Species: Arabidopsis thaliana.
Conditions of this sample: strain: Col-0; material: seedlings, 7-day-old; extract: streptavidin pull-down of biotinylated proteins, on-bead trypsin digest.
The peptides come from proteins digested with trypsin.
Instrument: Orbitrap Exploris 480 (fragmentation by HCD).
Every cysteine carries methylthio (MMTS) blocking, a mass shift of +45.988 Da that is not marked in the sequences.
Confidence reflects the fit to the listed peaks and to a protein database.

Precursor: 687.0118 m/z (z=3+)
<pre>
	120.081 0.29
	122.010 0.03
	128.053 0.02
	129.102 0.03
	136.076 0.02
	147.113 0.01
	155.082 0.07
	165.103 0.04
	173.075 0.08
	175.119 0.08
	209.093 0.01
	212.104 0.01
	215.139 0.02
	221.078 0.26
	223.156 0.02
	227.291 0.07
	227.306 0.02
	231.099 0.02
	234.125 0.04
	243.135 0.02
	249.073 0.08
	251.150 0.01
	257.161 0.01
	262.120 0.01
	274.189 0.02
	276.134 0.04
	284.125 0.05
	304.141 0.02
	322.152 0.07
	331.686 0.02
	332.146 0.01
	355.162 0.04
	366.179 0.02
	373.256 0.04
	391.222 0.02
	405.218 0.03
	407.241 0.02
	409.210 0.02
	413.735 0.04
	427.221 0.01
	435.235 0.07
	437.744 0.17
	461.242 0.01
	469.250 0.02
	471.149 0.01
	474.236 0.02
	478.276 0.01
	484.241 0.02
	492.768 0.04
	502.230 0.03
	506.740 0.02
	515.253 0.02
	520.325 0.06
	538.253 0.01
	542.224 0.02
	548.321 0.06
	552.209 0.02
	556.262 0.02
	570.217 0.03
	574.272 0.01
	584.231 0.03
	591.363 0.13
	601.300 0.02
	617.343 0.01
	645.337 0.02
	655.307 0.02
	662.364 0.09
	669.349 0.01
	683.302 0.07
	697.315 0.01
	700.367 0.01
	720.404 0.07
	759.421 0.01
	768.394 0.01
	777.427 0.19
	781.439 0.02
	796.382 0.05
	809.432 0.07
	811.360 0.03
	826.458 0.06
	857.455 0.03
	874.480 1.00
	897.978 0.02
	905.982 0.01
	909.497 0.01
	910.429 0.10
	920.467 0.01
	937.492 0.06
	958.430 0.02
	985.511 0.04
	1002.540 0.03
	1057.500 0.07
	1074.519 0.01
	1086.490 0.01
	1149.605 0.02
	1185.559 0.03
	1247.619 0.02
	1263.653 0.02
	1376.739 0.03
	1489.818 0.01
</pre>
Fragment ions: 120.081 = immonium F, 155.082 = internal-PG, 175.119 = y1, 221.078 = a2, 223.156 = internal-HI-CO, 234.125 = internal-NF-CO, 249.073 = b2, 251.150 = internal-HI, 257.161 = y2-NH3, 262.120 = internal-NF, 274.189 = y2, 276.134 = internal-FQ, 284.125 = internal-PGE, 304.141 = internal-PSH-H2O, 322.152 = internal-PSH, 355.162 = internal-PGEA, 373.256 = y3, 435.235 = internal-PSHI, 437.744 = y8 2+, 471.149 = internal-CPSH, 478.276 = internal-HILN, 492.768 = y9-H2O 2+, 502.230 = internal-PGEAF, 520.325 = y4, 542.224 = a5, 548.321 = internal-PSHIL, 552.209 = b5-H2O, 570.217 = b5, 591.363 = y5, 601.300 = internal-PGEAFV, 655.307 = a6, 662.364 = internal-PSHILN, 683.302 = b6, 720.404 = y6, 759.421 = y7-H2O, 768.394 = a7, 777.427 = y7, 796.382 = b7, 857.455 = y15 2+, 874.480 = y8, 905.982 = y16 2+, 910.429 = b8, 985.511 = y9-NH3, 1002.540 = y9, 1057.500 = b9, 1149.605 = y10, 1185.559 = b10, 1263.653 = y11, 1376.739 = y12, 1489.818 = y13
Assignment: VCPSHILNFQPGEAFVVR [very high, 99%]
PTMs: only the fixed ones
Calculated mass: 2058.0179 Da
Precursor mass error: -2.1 ppm
Intensity explained: 75%
Bond coverage: 15 of 17
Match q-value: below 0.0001
Measured neutral mass: 2058.014 Da